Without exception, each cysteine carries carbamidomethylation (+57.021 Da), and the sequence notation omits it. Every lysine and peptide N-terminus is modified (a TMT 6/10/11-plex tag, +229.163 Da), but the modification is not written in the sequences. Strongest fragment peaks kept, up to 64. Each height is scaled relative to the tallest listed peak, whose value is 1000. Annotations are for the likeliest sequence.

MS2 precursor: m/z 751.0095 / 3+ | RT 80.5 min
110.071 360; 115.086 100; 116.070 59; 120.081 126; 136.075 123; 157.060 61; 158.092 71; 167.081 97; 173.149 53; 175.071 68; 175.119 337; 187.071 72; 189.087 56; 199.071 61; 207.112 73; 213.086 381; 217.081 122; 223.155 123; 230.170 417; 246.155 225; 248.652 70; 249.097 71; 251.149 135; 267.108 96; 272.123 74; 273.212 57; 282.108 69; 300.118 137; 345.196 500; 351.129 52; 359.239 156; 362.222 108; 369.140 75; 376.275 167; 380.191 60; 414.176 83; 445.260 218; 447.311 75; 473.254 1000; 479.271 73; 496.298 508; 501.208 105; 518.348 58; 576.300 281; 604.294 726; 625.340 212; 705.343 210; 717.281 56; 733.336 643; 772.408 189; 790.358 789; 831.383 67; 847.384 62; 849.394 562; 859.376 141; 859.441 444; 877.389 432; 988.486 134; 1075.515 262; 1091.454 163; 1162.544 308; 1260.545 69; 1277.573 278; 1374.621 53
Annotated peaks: y1 +R (175.12) | y2 +A (246.16) | y3 +I (359.24) | y4 +H (496.30) | y4++ (248.65) | y5 +E (625.34) | y6 +F (772.41) | y7 +S (859.44) | y8 +E (988.49) | y9 +S (1075.52) | y10 +S (1162.54) | y11 +N[Deamidated] (1277.57) | y12 +P (1374.62) | b1 +D (345.20) | b2 +Q (473.25) | b3 +M (604.29) | b4 +E (733.34) | b5 +G (790.36) | b6 +S (877.39) | y1-NH3 (158.09) | y4-NH3 (479.27) | y11-NH3 (1260.55) | b6-H2O (859.38) | a2 (445.26) | a3 (576.30) | a4 (705.34) | a6 (849.39) | internal SS-H2O (157.06) | internal SS (175.07) | internal EG (187.07) | internal SE-CO (189.09) | internal SE-H2O (199.07) | internal PN[Deamidated] (213.09) | internal SE (217.08) | internal HI-CO (223.16) | internal EH-H2O (249.10) | internal HI (251.15) | internal EH (267.11) | internal SPN[Deamidated]-H2O (282.11) | internal SPN[Deamidated] (300.12) | internal EHI (380.19) | internal FEH (414.18) | internal SFEH (501.21) | imm H (110.07) | imm F (120.08) | cleaved tag (230.17)
Candidate: DQMEGSPN[Deamidated]SSESFEHIAR
Reliability: confident, 99%
Molecular formula: C90[13C]4H144N25[15N]O36S | Calculated monoisotopic mass: 2250.0062 Da | Mass error: +0.2 ppm | Explained intensity: 88% | Cleavages seen: 17 of 17 | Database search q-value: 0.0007 | Species: Homo sapiens | Observed mass: 2250.007 Da | Order not fixed by the main ion series: none

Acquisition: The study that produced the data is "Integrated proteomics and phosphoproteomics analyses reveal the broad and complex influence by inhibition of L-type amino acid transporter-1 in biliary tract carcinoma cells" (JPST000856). Sample from Homo sapiens. The sample: strain: KKU-055; material: biliary tract cancer cells; extract: whole proteome. The protease used was trypsin. MS instrument: Q Exactive.